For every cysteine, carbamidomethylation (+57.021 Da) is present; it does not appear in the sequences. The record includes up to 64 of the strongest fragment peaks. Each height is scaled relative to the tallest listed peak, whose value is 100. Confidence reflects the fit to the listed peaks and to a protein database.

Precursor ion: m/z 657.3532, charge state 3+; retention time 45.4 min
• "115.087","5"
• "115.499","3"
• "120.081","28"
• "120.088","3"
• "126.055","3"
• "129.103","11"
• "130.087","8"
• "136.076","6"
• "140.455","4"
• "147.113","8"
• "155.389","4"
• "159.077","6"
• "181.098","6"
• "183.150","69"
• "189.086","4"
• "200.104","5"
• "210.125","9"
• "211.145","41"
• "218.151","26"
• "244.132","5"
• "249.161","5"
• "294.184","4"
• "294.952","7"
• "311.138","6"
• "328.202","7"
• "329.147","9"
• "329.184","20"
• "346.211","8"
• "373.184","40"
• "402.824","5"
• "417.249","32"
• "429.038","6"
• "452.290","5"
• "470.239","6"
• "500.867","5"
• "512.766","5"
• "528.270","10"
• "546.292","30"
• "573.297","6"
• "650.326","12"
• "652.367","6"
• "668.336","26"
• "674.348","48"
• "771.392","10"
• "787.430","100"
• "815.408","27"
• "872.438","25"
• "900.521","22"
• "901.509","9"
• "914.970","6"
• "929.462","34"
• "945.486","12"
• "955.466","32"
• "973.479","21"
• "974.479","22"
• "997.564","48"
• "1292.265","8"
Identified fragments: 120.081 -> Imm-F; 129.103 -> y1-H2O; 130.087 -> y1-NH3; 147.113 -> y1; 159.077 -> internal GT; 183.150 -> internal PL-CO; 189.086 -> a2; 200.104 -> internal AQ; 211.145 -> internal PL; 218.151 -> y2; 311.138 -> internal QEA-H2O; 328.202 -> y3-H2O; 329.147 -> internal QEA; 329.184 -> y3-NH3; 346.211 -> y3; 373.184 -> b3; 417.249 -> y4; 452.290 -> internal PLLQ; 470.239 -> b4; 546.292 -> y5; 650.326 -> b6-H2O; 652.367 -> internal PLLQEA; 668.336 -> b6; 674.348 -> y6; 787.430 -> y7; 815.408 -> b7; 872.438 -> b8; 900.521 -> y8; 945.486 -> a9; 955.466 -> b9-H2O; 973.479 -> b9; 974.479 -> b9 iso1; 997.564 -> y9
Best hit: SERPPTFGTPLLQEAQAK
P(correct): 0.99
Formula: C87H140N24O28 | Monoisotopic mass: 1969.0269 Da | Precursor error: +5.5 ppm | Protein: 5'-nucleotidase domain-containing protein 3 (NT5DC3, Q86UY8) | Taxon: Homo sapiens | Precursor neutral mass: 1969.038 Da

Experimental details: Sampled organism(s): Homo sapiens. Fragmentation | HCD.